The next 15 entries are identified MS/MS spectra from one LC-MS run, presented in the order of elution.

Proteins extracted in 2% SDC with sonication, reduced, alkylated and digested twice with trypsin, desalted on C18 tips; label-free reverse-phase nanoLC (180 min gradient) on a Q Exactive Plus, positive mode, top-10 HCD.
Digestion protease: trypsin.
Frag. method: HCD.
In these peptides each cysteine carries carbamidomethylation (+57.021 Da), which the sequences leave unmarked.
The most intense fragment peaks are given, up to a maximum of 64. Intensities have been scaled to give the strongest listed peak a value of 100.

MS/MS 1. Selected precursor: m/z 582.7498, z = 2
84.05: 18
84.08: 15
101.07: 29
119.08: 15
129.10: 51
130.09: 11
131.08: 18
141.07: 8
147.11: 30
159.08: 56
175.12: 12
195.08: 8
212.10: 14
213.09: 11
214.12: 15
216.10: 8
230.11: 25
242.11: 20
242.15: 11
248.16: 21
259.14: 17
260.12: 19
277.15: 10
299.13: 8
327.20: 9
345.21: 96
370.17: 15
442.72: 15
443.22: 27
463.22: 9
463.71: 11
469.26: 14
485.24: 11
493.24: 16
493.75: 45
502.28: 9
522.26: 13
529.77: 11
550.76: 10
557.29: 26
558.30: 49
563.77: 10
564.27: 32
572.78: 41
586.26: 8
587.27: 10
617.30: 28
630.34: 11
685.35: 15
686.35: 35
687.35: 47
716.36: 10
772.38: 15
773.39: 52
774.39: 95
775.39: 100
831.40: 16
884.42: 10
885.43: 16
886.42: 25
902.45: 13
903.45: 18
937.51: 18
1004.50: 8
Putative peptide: ADM(+15.99)DVDQAQR (confidence 0.90)
Modifications: oxidation on M3 | Bond coverage: 5 of 9 | Stretches of unproven order: A1-M3, Q7-Q9
Peak assignments: a2 at 159.08; Q immonium at 101.07; y5 at 617.30; Q-NH3 immonium at 84.05; y7 at 831.40; y1 at 175.12; y6 at 716.36; y4 at 502.28

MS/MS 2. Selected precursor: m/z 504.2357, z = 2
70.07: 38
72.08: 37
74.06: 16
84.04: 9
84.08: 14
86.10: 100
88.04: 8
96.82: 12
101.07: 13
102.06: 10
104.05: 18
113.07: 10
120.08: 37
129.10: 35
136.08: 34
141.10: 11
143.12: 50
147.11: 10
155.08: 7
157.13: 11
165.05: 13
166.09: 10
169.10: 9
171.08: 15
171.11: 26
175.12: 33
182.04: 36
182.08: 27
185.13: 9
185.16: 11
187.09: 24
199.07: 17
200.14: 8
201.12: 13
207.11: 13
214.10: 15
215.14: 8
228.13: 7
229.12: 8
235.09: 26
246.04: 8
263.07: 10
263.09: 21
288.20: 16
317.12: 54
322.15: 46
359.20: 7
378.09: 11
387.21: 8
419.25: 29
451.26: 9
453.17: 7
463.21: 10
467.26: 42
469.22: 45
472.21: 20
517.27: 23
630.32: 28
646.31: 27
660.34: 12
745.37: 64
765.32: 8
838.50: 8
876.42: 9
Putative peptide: MMVEAAAER (confidence 0.90)
Modifications: none | Bond coverage: 5 of 8 | Stretches of unproven order: A5-E8
Peak assignments: V immonium at 72.08; y1 at 175.12; y6 at 646.31; a2 at 235.09; y5 at 517.27; b2 at 263.09; M immonium at 104.05; E immonium at 102.06; E-H2O immonium at 84.04; y8 at 876.42

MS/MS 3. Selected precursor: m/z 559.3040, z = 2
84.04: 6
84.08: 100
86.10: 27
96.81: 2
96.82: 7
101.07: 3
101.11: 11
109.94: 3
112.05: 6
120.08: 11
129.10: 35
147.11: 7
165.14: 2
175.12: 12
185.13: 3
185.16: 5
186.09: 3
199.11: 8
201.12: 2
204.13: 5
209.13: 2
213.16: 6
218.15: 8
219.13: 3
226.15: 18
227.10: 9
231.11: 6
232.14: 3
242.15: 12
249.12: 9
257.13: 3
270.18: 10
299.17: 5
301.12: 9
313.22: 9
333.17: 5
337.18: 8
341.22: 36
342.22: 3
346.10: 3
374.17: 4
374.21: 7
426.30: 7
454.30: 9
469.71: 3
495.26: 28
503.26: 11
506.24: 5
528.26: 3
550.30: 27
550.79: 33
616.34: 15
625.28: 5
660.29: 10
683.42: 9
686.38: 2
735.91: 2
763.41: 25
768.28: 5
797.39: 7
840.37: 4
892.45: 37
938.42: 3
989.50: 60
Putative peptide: KPEFLEQAR (confidence 0.99)
Modifications: none | Bond coverage: 7 of 8 | Stretches of unproven order: Q7-A8
Peak assignments: K-NH3 immonium at 84.08; y8 at 989.50; y7 at 892.45; parent-NH3(2+) at 550.79; y8(2+) at 495.26; L/I immonium at 86.10; parent-H2O(2+) at 550.30; y6 at 763.41; b2 at 226.15; y5 at 616.34; y1 at 175.12; F immonium at 120.08; a1 at 101.11; y4 at 503.26; internal-PE at 227.10; internal-PE-CO at 199.11; b3-H2O at 337.18; y3 at 374.21; E-H2O immonium at 84.04; b5-H2O(2+) at 299.17; internal-PEF at 374.17; Q immonium at 101.07; b2-NH3 at 209.13

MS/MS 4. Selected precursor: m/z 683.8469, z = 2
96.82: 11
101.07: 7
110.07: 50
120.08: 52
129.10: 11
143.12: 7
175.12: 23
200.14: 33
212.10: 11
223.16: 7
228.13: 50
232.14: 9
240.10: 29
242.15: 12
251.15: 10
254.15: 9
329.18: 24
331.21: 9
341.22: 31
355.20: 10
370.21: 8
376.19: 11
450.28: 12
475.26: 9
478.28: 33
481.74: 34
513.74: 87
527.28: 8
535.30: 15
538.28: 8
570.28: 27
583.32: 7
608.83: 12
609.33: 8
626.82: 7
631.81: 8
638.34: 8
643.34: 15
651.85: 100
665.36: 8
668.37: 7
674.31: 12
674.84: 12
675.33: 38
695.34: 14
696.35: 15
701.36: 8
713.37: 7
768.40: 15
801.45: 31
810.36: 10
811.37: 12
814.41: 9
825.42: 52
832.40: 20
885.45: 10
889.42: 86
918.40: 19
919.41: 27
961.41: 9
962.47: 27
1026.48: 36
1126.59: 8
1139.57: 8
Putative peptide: NLLHGPM(+15.99)QEVGR (confidence 0.99)
Modifications: oxidation on M7 | Bond coverage: 8 of 11 | Stretches of unproven order: P6-E9
Peak assignments: parent-CH4SO(2+) at 651.85; y9(2+) at 513.74; y8 at 889.42; y8-CH4SO at 825.42; H immonium at 110.07; b2 at 228.13; parent-NH3(2+) at 675.33; y9 at 1026.48; y9-CH4SO(2+) at 481.74; b4 at 478.28; a2 at 200.14; b3 at 341.22; y10(2+) at 570.28; y9-CH4SO at 962.47; y1 at 175.12; y7 at 832.40; y7-CH4SO at 768.40; b5 at 535.30; parent-H2O(2+) at 674.84; a4 at 450.28; internal-LH at 251.15; y3 at 331.21; y2 at 232.14; y10-CH4SO(2+) at 538.28; y10 at 1139.57; Q immonium at 101.07; y11(2+) at 626.82; internal-LH-CO at 223.16

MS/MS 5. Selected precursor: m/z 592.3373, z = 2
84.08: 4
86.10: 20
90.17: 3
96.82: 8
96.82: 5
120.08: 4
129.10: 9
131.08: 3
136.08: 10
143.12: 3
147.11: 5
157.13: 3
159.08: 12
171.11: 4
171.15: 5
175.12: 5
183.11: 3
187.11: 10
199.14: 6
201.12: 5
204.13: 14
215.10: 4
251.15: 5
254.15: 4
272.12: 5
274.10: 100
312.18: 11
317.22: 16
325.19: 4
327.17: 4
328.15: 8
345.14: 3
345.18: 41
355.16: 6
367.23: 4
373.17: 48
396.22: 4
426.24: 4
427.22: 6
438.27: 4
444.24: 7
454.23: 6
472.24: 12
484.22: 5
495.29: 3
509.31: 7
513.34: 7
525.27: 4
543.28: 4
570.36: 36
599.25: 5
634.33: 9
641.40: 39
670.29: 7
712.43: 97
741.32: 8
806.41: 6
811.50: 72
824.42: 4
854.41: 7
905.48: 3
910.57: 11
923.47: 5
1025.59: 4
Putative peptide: TGDVVAAGPVLGK (confidence 0.99)
Modifications: none | Bond coverage: 10 of 12 | Stretches of unproven order: T1-G2, P9-V10
Peak assignments: b3 at 274.10; y8 at 712.43; y9 at 811.50; b4 at 373.17; a4 at 345.18; y7 at 641.40; y6 at 570.36; L/I immonium at 86.10; y3 at 317.22; y2 at 204.13; b5 at 472.24; b2 at 159.08; y10 at 910.57; y2-NH3 at 187.11; y1-H2O at 129.10; a5 at 444.24; y5 at 513.34; internal-VV at 199.14; b4-H2O at 355.16; b5-H2O at 454.23; internal-GDV at 272.12; y1 at 147.11; internal-VV-CO at 171.15; y11 at 1025.59; b6-H2O at 525.27; internal-GPVL at 367.23; internal-DV at 215.10; K-NH3 immonium at 84.08; internal-AGPV at 325.19; internal-VA at 171.11; internal-GPV at 254.15; internal-VA-CO at 143.12; a2 at 131.08

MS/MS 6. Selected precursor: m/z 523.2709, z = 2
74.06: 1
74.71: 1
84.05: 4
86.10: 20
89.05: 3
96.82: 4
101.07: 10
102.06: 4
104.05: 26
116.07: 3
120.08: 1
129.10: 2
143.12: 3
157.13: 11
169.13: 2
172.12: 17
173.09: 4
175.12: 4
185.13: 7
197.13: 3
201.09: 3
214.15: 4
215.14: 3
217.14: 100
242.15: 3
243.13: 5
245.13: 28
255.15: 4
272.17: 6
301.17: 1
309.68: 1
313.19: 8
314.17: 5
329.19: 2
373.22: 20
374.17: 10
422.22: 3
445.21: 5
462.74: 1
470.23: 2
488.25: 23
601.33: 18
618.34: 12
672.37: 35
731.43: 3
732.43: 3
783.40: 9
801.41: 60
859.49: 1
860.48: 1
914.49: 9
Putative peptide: MLEAIDTPR (confidence 0.99)
Modifications: none | Bond coverage: 8 of 8 | Stretches of unproven order: none
Peak assignments: a2 at 217.14; y7 at 801.41; y6 at 672.37; b2 at 245.13; M immonium at 104.05; y4 at 488.25; L/I immonium at 86.10; y3 at 373.22; y5 at 601.33; b3 at 374.17; y8 at 914.49; y7-H2O at 783.40; y2 at 272.17; b4 at 445.21; internal-LE at 243.13; internal-EA-CO at 173.09; y1 at 175.12; E immonium at 102.06; E-H2O immonium at 84.05; y2-NH3 at 255.15; internal-LE-CO at 215.14; internal-EA at 201.09; y4-H2O at 470.23; T immonium at 74.06; y5(2+) at 301.17
Apparently also in the isolation window: ALQIPVSSTK (2+), giving b2 at 185.13; b3 at 313.19; y4 at 422.22; y6 at 618.34; y7 at 731.43; y8 at 859.49

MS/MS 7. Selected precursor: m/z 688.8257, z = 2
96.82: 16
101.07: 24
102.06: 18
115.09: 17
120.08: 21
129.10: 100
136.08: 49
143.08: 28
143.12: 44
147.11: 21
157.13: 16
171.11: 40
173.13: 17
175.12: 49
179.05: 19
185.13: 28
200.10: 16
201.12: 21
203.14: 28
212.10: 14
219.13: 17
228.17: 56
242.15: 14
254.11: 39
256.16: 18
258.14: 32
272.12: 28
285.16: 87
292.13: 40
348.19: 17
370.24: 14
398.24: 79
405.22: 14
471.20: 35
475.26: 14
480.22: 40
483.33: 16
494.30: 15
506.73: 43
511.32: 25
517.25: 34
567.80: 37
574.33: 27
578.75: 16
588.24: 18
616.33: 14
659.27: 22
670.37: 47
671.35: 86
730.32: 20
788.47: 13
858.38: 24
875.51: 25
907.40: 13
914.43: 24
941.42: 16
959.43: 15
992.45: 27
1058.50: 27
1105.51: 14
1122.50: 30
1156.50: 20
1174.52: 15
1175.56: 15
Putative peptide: LACDQAAQTASGLA (confidence 0.90)
Modifications: only the fixed ones | Bond coverage: 7 of 13 | Stretches of unproven order: L1-A2, C3-Q5, A10-G12, L13-A14
Peak assignments: b2 at 185.13; y2 at 203.14; Q immonium at 101.07; b8 at 858.38; b6 at 659.27; b7 at 730.32; b12-H2O at 1156.50; b5 at 588.24; b9-H2O at 941.42; a2 at 157.13; b9 at 959.43; b12 at 1174.52; y3-H2O at 242.15

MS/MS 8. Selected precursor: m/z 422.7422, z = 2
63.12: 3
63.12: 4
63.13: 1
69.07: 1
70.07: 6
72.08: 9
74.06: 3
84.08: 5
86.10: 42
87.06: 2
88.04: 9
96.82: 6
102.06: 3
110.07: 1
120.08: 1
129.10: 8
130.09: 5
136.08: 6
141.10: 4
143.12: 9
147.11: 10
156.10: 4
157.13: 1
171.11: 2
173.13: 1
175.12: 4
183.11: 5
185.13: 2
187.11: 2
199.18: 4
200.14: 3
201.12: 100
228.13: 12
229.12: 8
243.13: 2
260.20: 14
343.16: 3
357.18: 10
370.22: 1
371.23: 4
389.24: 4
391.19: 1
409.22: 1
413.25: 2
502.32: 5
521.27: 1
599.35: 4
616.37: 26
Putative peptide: DINLEIK (confidence 0.99)
Modifications: none | Bond coverage: 5 of 6 | Stretches of unproven order: D1-I2
Peak assignments: a2 at 201.12; L/I immonium at 86.10; y5 at 616.37; y2 at 260.20; internal-IN at 228.13; internal-NLE at 357.18; y1 at 147.11; a1 at 88.04; y1-H2O at 129.10; b2 at 229.12; y1-NH3 at 130.09; K-NH3 immonium at 84.08; y4 at 502.32; y3-H2O at 371.23; y3 at 389.24; internal-IN-CO at 200.14; b3 at 343.16; E immonium at 102.06; N immonium at 87.06; internal-LE at 243.13

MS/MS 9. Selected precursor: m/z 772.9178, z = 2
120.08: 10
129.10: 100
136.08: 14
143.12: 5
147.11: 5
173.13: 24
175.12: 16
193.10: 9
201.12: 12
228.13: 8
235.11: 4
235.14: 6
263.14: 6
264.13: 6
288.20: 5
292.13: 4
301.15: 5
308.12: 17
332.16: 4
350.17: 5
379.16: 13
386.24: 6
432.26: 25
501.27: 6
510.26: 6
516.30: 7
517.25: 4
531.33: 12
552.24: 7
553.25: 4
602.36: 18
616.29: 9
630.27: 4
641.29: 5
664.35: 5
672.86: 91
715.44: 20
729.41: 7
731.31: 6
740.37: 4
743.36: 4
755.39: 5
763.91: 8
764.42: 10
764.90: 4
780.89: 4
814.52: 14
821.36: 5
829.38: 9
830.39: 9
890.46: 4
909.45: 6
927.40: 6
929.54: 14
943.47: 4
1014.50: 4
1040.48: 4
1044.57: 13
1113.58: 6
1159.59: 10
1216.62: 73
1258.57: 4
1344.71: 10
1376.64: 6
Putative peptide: SLKGDDDVLAVGLSR (confidence 0.99)
Modifications: none | Bond coverage: 12 of 14 | Stretches of unproven order: G12-S14
Peak assignments: y13(2+) at 672.86; y12 at 1216.62; y4 at 432.26; a2 at 173.13; y7 at 715.44; y6 at 602.36; y1 at 175.12; y8 at 814.52; y9 at 929.54; y10 at 1044.57; b2 at 201.12; y5 at 531.33; y13 at 1344.71; y11 at 1159.59; parent-H2O(2+)+i at 764.42; b8 at 830.39; b6 at 616.29; internal-AVG at 228.13; parent-H2O(2+) at 763.91; y14(2+) at 729.41; b5 at 501.27; b11 at 1113.58; b4 at 386.24; internal-KGD at 301.15; y13-NH3(2+) at 664.35; b9 at 943.47; b10 at 1014.50

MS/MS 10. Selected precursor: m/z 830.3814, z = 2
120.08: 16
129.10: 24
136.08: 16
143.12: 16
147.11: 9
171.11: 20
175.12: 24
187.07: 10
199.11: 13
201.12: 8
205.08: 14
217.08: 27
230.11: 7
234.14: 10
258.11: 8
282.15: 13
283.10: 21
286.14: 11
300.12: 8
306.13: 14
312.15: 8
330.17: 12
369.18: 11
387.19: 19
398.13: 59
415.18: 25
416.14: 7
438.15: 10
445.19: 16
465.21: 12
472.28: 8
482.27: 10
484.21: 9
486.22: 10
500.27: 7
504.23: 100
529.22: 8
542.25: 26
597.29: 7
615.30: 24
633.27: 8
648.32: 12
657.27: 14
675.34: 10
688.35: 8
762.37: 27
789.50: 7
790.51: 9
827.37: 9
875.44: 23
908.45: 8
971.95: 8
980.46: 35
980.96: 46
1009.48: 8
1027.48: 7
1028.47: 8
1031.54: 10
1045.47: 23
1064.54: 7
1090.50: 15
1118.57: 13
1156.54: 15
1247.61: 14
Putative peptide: AVDTLDPDSLEPTTDA (confidence 0.99)
Modifications: none | Bond coverage: 10 of 15 | Stretches of unproven order: A1-V2, P7-D8, S9-L10, P12-T13, D15-A16
Peak assignments: y5 at 504.23; internal-PDSLE at 542.25; internal-PTTD at 415.18; b6 at 615.30; y10 at 1045.47; b2 at 171.11; b4 at 387.19; internal-DTLD at 445.19; a2 at 143.12; b11 at 1156.54; y2 at 205.08; y3 at 306.13; internal-DTL at 330.17; b4-H2O at 369.18; b3 at 286.14; y2-H2O at 187.07; b5-H2O at 482.27; y5-H2O at 486.22; b8 at 827.37; internal-DTL-H2O at 312.15; b10-H2O at 1009.48; y6 at 633.27; internal-PDS at 300.12; a5 at 472.28; b6-H2O at 597.29; b5 at 500.27

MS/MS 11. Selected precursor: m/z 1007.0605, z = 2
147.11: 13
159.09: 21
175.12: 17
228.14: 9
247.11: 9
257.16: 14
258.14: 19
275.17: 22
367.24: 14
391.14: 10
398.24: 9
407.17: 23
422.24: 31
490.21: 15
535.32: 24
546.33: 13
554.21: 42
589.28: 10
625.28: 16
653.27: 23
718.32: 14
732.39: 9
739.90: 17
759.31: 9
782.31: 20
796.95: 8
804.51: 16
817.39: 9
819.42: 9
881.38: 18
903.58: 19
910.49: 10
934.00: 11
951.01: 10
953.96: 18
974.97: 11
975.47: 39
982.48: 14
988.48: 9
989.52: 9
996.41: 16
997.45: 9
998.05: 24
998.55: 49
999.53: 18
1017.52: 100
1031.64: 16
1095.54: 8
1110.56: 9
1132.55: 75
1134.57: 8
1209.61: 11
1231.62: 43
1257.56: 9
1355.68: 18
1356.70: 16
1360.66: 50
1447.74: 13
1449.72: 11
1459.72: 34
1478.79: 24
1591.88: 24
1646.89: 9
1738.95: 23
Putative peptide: IPRPAAVVVQSGSSELFQK (confidence 0.90)
Modifications: none | Bond coverage: 8 of 18 | Stretches of unproven order: I1-R3, P4-V8, S11-E15
Peak assignments: parent-NH3(2+) at 998.55; y3 at 422.24; parent-H2O(2+) at 998.05; b16 at 1591.88; b15 at 1478.79; y4 at 535.32; b17 at 1738.95; y2 at 275.17; y2-NH3 at 258.14; b9 at 903.58; b15(2+) at 739.90; b8 at 804.51; b10 at 1031.64; y9 at 982.48; y2-H2O at 257.16; b3 at 367.24; y1 at 147.11; b18(2+) at 934.00; y11 at 1209.61; y16 at 1646.89; y10 at 1110.56
Apparently also in the isolation window: YGWM(+15.99)VEVDPTSADQTAVK (2+), giving b3 at 407.17; y5 at 546.33; b4 at 554.21; b5 at 653.27; y7 at 732.39; y8 at 819.42; b8 at 996.41; y10 at 1017.52; y11 at 1132.55; y12 at 1231.62; y13 at 1360.66; y14 at 1459.72

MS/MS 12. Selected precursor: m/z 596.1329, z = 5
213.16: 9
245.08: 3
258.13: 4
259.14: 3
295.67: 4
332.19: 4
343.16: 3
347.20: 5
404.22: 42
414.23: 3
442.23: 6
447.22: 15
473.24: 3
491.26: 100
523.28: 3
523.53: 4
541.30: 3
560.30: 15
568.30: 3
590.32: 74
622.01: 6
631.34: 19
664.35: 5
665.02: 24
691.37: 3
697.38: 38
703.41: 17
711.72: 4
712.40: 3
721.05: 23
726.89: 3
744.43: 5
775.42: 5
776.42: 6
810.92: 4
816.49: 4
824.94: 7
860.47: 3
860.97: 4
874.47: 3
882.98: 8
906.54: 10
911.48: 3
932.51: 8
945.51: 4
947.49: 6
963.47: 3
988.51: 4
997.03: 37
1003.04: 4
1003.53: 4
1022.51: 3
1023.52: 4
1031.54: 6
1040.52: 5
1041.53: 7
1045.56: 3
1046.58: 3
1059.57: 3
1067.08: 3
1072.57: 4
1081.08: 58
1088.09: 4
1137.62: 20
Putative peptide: VGDGLVAAHIIARPHQEVEPALIVSGATR (confidence 0.90)
Modifications: none | Bond coverage: 12 of 28 | Stretches of unproven order: V1-L5, A7-E17, A27-R29
Peak assignments: y5 at 491.26; y6 at 590.32; b21(2+) at 1081.08; y4 at 404.22; b20(3+) at 697.38; b19(2+) at 997.03; b19(3+) at 665.02; b21(3+) at 721.05; b22(2+) at 1137.62; y7 at 703.41; internal-LV at 213.16; b18(2+) at 932.51; b17(2+) at 882.98; b5 at 442.23; b18(3+) at 622.01; y3 at 347.20; y6(2+) at 295.67; y8 at 816.49; b21-NH3(2+) at 1072.57; y2-NH3 at 259.14; y14-NH3(2+) at 726.89; a5 at 414.23; b6-H2O at 523.28; internal-GDGL at 343.16; b17-NH3(2+) at 874.47; y5-H2O at 473.24; b20(2+) at 1045.56; b6 at 541.30

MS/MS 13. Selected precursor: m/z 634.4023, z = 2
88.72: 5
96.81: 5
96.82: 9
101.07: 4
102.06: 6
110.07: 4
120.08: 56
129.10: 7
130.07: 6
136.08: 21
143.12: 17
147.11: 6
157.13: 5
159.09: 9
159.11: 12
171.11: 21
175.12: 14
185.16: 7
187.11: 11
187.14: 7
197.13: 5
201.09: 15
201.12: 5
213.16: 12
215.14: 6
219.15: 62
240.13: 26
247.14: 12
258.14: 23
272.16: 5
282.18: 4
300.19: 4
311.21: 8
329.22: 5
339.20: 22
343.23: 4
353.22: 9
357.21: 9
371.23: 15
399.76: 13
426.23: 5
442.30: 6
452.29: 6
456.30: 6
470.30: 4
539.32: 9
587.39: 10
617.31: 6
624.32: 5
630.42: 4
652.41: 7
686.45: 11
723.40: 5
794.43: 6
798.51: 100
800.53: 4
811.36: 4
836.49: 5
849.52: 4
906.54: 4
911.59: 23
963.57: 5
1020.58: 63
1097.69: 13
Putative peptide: VASVLPASGLLLK (confidence 0.99)
Modifications: none | Bond coverage: 6 of 12 | Stretches of unproven order: V1-A2, P6-A7, S8-L12
Peak assignments: y8 at 798.51; b3-H2O at 240.13; b3 at 258.14; y9 at 911.59; b4-H2O at 339.20; b2 at 171.11; a2 at 143.12; internal-ASVL at 371.23; y8(2+) at 399.76; y11 at 1097.69; internal-PASGLL at 539.32; b4 at 357.21; y1-H2O at 129.10; b5-H2O at 452.29; y1 at 147.11; a5 at 442.30; y9(2+) at 456.30; a4 at 329.22; internal-PASGL at 426.23; b5 at 470.30; y6 at 630.42; internal-LPA at 282.18; internal-SVL at 300.19

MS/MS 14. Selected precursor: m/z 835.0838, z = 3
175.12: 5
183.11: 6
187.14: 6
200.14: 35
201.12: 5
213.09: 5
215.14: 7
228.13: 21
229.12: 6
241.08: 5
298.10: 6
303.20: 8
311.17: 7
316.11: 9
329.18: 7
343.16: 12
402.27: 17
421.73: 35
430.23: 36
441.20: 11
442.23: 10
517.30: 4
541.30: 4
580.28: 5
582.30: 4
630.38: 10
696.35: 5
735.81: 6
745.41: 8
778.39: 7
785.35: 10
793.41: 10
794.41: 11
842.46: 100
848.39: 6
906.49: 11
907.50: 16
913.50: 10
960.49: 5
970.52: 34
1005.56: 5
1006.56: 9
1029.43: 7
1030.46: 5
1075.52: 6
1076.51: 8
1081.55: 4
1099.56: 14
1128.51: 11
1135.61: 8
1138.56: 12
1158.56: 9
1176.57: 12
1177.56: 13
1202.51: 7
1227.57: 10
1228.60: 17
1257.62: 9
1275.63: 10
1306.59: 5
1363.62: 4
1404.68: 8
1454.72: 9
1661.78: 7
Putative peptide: NLTYFAHLDTVEEGAPDLDVGVK (confidence 0.99)
Modifications: none | Bond coverage: 15 of 22 | Stretches of unproven order: N1-L2, Y4-L8, G21-K23
Peak assignments: y8 at 842.46; a2 at 200.14; y8(2+) at 421.73; y10 at 970.52; b2 at 228.13; y12 at 1228.60; y4 at 402.27; y11 at 1099.56; y21(2+) at 1138.56; b10 at 1176.57; internal-PDLD at 441.20; y6 at 630.38; y9 at 913.50; b11 at 1275.63; b10-H2O at 1158.56; b11-H2O at 1257.62; internal-EEG at 316.11; b12 at 1404.68; y3 at 303.20; b9+i at 1076.51; y7 at 745.41; b3 at 329.18; b15 at 1661.78; internal-LT at 215.14; b3-H2O at 311.17; internal-TV-H2O at 183.11; b9 at 1075.52; internal-LD at 229.12; internal-LT-CO at 187.14; internal-EEG-H2O at 298.10; b8 at 960.49; internal-PD at 213.09; internal-TV at 201.12; y11-H2O at 1081.55; y5 at 517.30

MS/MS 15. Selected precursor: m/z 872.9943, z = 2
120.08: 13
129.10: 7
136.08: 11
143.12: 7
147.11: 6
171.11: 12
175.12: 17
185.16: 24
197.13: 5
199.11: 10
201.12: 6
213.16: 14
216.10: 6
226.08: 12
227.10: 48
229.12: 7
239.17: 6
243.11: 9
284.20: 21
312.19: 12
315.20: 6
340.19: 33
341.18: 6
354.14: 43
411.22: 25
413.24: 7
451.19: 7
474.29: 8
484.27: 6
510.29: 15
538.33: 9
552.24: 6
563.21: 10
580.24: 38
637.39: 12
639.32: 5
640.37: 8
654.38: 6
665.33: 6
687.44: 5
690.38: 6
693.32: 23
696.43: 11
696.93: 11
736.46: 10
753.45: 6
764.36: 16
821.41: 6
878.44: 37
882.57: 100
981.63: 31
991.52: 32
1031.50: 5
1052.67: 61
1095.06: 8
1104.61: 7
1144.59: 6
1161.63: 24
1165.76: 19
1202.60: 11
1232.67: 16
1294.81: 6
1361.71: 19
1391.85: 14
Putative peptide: (-17.03)-QNQPEIAVPVLVEVVK (confidence 0.99)
Modifications: cyclisation to pyroglutamate on the N-terminus | Bond coverage: 9 of 15 | Stretches of unproven order: Q1-N2, P9-V12, E13-V15
Peak assignments: y8 at 882.57; y10 at 1052.67; internal-PE at 227.10; b3 at 354.14; b5 at 580.24; internal-PEI at 340.19; y9 at 981.63; internal-PEIA at 411.22; internal-VL-CO at 185.16; b6 at 693.32; internal-IAV at 284.20; y11 at 1165.76; b7 at 764.36; internal-PEIAV at 510.29; internal-VL at 213.16; y13 at 1391.85; internal-AV at 171.11; internal-PVLVEV at 637.39; b2 at 226.08; y13(2+)+i at 696.93; y13(2+) at 696.43; internal-PE-CO at 199.11; b5-NH3 at 563.21; internal-NQ at 243.11; internal-PVLVE at 538.33; y4 at 474.29; b4 at 451.19; internal-VE at 229.12; y1-H2O at 129.10; internal-EIAV at 413.24; internal-AV-CO at 143.12; internal-VE-CO at 201.12; a6 at 665.33; y1 at 147.11; a5 at 552.24; y12 at 1294.81; internal-VP at 197.13